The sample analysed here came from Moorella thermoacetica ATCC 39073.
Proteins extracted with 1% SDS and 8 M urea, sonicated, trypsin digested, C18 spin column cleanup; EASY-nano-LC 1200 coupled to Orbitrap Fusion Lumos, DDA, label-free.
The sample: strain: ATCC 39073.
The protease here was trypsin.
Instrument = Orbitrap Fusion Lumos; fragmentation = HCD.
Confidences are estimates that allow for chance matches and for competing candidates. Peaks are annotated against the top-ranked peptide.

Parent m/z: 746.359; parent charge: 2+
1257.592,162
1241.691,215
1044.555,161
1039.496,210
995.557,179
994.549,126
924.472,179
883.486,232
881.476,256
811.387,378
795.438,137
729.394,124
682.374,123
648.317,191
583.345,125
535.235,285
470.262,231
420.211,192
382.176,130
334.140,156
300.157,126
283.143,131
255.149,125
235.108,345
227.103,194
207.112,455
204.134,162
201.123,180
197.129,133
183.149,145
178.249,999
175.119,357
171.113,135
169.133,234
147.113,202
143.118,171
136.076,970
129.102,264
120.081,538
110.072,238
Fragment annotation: y1 +K at 147.113, y2 +G at 204.134, y4 +TD at 420.211, y5 +D at 535.235, y6 +I at 648.317, y7 +Y at 811.387, y8 +I at 924.472, y9 +D at 1039.496, y11 +FA at 1257.592, b2 +YA at 235.108, b3 +F at 382.176, y1-18 at 129.102, a2 at 207.112, internal ADI at 300.157, internal FAD at 334.140, Imm-F at 120.081, Imm-Y at 136.076
Top hit: YAFADIYIDTDGK
How sure: low, 50%
Lower-ranked matches: YAFADLYIDTDGK, low, 50%
The I/L forms fit the peaks equally well.